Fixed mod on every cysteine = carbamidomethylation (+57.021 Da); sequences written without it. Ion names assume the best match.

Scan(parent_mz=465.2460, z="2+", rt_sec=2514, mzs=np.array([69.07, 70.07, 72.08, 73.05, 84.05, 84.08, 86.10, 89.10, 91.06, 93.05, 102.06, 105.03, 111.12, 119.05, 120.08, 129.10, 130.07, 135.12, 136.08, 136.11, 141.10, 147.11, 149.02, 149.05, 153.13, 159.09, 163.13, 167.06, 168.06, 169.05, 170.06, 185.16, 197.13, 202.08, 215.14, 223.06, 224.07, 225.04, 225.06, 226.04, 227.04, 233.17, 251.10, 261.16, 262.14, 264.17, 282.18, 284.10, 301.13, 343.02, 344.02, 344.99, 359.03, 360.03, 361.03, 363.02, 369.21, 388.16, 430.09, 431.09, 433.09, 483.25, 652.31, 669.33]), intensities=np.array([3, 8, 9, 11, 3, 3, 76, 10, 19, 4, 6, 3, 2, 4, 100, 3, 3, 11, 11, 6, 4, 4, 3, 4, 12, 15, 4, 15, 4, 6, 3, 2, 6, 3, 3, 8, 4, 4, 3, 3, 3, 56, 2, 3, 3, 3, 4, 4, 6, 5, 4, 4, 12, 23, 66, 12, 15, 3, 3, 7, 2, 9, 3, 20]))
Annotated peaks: {"153.13": "y1+", "282.18": "y2+", "369.21": "y3+", "483.25": "y4+", "669.33": "y5+", "261.16": "b2+", "135.12": "y1-H2O+", "136.11": "y1-NH3+", "264.17": "y2-H2O+", "652.31": "y5-NH3+", "233.17": "a2+", "202.08": "int. NS", "301.13": "int. WN", "388.16": "int. WNS", "84.05": "immonium E-H2O", "86.10": "immonium L/I", "102.06": "immonium E", "120.08": "immonium F", "159.09": "immonium W"}
Peptide matches:
  FIWNSEK[Label:13C(6)]: 0.85
PTMs: a heavy SILAC label on K7; Chemical formula: C38[13C]6H62N10O12; Calculated monoisotopic mass: 928.4750 Da; Intensity explained: 52%; Backbone bonds with an ion: 5 of 6; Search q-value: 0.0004; Taxon: Mus musculus; Order not fixed by the main ion series: F1-I2

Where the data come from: organism=Mus musculus. The study measures protein turnover and expression of intestinal epithelial cell proteins in mice by in vivo stable isotope labelling over time. Five intestinal segments are compared, and germ-free mice are compared with conventionally raised mice. Proteolysis: trypsin. The fragments were produced by HCD.